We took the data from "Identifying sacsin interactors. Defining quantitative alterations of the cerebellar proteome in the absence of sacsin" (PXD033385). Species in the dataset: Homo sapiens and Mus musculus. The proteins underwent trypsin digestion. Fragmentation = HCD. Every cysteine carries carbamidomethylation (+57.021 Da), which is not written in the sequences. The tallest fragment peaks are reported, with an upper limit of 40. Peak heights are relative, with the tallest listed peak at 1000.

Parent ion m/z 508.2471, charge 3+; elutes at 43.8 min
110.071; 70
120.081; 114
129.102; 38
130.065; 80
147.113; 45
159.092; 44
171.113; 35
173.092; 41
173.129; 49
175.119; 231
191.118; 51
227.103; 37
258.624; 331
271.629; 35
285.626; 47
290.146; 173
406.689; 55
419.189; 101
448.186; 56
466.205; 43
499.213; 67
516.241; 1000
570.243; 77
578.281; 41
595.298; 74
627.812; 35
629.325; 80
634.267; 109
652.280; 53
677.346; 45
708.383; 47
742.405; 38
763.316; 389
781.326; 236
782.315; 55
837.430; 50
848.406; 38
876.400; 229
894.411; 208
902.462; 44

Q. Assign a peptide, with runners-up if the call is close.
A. {"EAQHWELLPEDR": 0.99}

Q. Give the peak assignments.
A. 110.071 is imm(H) | 159.092 is imm(W) | 173.092 is a2 | 175.119 is y1 | 227.103 is internal PE | 258.624 is y4^2 | 290.146 is y2 | 419.189 is y3 | 466.205 is b4 | 499.213 is y4-17 | 516.241 is y4 | 629.325 is y5 | 634.267 is b5-18 | 652.280 is b5 | 742.405 is y6 | 763.316 is b6-18 | 781.326 is b6 | 876.400 is b7-18 | 894.411 is b7

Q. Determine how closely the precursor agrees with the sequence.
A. A theoretical m/z of 508.2477 puts the error at -1.1 ppm.

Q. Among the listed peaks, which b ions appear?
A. b4, b5, b6 and b7.